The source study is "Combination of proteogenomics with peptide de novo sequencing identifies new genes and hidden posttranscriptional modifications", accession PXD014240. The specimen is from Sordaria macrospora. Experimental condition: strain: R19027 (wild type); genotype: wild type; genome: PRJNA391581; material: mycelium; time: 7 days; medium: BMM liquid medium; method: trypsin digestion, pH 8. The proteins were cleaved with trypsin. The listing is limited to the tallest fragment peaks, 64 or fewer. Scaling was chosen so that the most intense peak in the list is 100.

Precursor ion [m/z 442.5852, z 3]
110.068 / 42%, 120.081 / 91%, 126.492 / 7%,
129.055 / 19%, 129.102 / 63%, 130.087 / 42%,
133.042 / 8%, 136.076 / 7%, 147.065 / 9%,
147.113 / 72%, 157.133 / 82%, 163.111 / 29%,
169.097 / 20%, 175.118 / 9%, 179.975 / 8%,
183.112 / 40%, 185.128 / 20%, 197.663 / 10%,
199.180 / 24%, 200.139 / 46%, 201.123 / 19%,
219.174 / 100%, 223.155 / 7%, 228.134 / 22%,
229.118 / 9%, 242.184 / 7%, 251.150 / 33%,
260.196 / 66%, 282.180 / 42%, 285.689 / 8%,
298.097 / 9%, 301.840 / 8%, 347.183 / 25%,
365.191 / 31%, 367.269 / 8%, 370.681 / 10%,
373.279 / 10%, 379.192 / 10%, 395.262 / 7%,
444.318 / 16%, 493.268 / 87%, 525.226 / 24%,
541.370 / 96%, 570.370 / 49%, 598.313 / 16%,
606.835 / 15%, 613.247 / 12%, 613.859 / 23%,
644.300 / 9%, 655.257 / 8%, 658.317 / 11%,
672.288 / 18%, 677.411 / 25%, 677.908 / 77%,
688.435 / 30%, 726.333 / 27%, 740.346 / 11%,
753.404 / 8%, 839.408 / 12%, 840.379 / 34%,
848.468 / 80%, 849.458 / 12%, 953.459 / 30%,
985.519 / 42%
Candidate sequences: {"INLHC[+57.0215]FPALLK": 0.99}
Molecular formula: C62H100N16O14S | Monoisotopic mass: 1324.7326 Da | Intensity explained: 60% | Bonds covered: 10 of 10 | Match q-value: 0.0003 | Source protein: Importin N-terminal domain-containing protein (SMACR_02502, A0A8S8ZG42) | Residues: 853-863 | Measured neutral mass: 1324.734 Da | Specificity: one end was not made by the enzyme | Residues the ladder does not order: none
Peak assignments:
immonium F 120.081
y1-H2O 129.102
y1-NH3 130.087
immonium C(cam) 133.042
y1 147.113
internal-AL-CO 157.133
internal-PA 169.097
internal-AL 185.128
a2 200.139
internal-LH-CO 223.155
b2 228.134
y2-H2O 242.184
internal-LH 251.150
y2 260.196
internal-PAL 282.180
internal-HC[+57.0215] 298.097
internal-NLH 365.191
y3 373.279
internal-PALL 395.262
y4 444.318
y8 2+ 493.268
internal-NLHC[+57.0215] 525.226
y5 541.370
y10-NH3 2+ 598.313
y10 2+ 606.835
y6 688.435
y7 848.468
b8 953.459
y8 985.519